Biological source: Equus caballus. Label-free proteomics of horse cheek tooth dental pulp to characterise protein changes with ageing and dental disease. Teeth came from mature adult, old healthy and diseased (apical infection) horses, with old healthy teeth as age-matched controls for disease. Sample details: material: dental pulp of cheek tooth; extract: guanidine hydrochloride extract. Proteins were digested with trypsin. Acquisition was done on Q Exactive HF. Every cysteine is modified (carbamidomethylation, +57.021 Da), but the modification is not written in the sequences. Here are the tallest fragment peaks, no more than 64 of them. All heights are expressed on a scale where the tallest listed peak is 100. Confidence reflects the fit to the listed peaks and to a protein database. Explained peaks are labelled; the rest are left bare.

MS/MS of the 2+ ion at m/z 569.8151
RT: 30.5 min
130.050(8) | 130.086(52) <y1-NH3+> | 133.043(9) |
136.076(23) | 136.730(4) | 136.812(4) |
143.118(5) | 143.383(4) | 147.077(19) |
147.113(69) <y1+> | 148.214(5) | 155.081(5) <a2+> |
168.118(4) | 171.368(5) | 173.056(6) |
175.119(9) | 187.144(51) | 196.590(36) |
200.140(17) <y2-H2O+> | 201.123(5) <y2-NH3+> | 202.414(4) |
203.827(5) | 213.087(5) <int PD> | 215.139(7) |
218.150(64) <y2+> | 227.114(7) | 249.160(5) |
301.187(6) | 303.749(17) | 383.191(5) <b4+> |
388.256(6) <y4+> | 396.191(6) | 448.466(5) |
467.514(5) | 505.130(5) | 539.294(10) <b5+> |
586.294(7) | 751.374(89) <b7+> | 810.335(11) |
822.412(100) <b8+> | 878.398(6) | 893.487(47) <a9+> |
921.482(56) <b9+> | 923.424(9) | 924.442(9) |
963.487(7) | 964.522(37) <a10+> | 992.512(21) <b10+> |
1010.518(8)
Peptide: (pyro)-QAISRPDAVAK
Certainty: 99%
Modifications: cyclisation to pyroglutamate on the N-terminus
Molecular formula: C49H83N15O16
Monoisotopic mass: 1137.6142 Da
Mass error: +1.3 ppm
Explained intensity: 65%
Bonds covered: 6 of 10
Source protein: Ig mu chain C region (IGHM, A0A3Q2H908)
Location: 443-453
Organism: Equus caballus
Order not fixed by the main ion series: Q1-S4, P6-D7